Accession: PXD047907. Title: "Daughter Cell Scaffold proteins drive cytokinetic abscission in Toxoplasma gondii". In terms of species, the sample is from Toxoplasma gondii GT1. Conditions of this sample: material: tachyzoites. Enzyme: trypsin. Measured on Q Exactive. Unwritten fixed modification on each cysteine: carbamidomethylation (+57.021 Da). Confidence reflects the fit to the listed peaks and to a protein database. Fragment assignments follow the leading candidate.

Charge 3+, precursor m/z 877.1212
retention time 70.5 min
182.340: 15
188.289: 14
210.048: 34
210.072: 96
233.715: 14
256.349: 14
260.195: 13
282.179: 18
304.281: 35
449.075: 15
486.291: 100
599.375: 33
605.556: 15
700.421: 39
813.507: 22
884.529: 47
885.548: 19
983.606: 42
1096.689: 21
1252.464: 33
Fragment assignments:
ion	m/z
y2+	260.195
internal LPA	282.179
y4+	486.291
y5+	599.375
y6+	700.421
y7+	813.507
y8+	884.529
y9+	983.606
y10+	1096.689
b11+	1252.464
Best candidate: GADEDTQFDCLPAILVALTLPELK (0.90)
PTMs: only the fixed ones
Chemical formula: C117H189N27O39S
Monoisotopic mass: 2628.3357 Da
Bonds covered: 9 of 23
Source protein: Putative eukaryotic initiation factor 2B epsilon subunit (TGGT1_274190, S7V3K4)
Neutral mass: 2628.342 Da